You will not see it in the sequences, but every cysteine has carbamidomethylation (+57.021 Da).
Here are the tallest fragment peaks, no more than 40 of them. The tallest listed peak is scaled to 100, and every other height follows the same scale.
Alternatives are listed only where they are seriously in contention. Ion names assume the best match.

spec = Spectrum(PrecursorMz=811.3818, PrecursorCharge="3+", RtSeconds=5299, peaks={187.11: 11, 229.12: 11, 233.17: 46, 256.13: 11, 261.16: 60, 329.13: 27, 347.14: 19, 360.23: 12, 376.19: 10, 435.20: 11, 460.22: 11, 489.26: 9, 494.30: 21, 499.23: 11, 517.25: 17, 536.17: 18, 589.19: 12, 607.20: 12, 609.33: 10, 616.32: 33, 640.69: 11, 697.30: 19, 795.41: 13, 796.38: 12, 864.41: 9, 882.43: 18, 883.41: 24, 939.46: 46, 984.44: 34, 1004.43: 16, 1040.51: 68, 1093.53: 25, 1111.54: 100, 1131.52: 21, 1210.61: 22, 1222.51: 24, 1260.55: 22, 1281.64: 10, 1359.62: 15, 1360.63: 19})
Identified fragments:
187.11 → b2
233.17 → internal FL-CO
261.16 → internal FL
329.13 → b3-H2O
347.14 → b3
460.22 → b4
494.30 → y4
499.23 → b5-H2O
517.25 → b5
609.33 → y5
616.32 → b6
795.41 → y6
882.43 → y7
939.46 → y8
1004.43 → b10
1040.51 → y9
1093.53 → y10-H2O
1111.54 → y10
1210.61 → y11
1222.51 → b12
1281.64 → y12
Rank 1: VSCLGVTDDGM[Oxidation]AVATGSWDSFLK
Probability correct: 0.99
Other contenders: none in contention
Chemical formula: C104H162N26O37S2
Mass error: +8.2 ppm
Explained intensity: 68%
Cleavages seen: 15 of 22
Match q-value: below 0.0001
Precursor neutral mass: 2431.124 Da
Stretches of unproven order: V1-S2, T7-G10, S20-K23

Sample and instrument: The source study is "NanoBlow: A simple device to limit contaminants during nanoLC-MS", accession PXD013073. Sample from Mus musculus. Conditions of this sample: material: brain tryptic digest; dose: 100 ng peptide injected. Peptides were generated by digestion with trypsin. For these measurements the instrument was Q Exactive and fragmentation was done by HCD.